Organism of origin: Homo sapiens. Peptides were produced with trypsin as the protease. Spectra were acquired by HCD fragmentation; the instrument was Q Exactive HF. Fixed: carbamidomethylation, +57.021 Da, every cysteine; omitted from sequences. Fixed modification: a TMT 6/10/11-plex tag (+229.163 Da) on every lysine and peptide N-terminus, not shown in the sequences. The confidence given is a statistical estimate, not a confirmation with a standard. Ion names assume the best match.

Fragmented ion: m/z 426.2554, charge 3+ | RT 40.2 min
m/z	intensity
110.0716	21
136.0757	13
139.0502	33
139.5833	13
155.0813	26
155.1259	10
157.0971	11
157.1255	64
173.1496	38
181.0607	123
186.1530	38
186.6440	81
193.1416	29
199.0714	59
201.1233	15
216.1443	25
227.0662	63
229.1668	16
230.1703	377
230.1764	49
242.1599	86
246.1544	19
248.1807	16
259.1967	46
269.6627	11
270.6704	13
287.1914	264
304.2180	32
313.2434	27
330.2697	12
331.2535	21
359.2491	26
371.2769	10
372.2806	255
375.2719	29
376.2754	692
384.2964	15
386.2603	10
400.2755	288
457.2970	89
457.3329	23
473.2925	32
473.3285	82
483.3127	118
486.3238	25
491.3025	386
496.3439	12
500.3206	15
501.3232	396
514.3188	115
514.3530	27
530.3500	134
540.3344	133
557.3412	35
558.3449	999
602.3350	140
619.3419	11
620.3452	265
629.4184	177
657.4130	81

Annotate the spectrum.
376.2754 (y1 +K), 491.3025 (y2 +D), 246.1544 (y2++), 620.3452 (y3 +E), 287.1914 (b1 +G), 400.2755 (b2 +I), 501.3232 (b3 +T), 558.3449 (b4 +G), 657.4130 (b5 +V), 359.2491 (y1-NH3), 473.2925 (y2-H2O), 602.3350 (y3-H2O), 483.3127 (b3-H2O), 540.3344 (b4-H2O), 259.1967 (a1), 372.2806 (a2), 473.3285 (a3), 530.3500 (a4), 629.4184 (a5), 157.0971 (internal-GV), 230.1703 (cleaved tag)

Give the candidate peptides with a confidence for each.
GITGVEDK
Posterior probability: 99%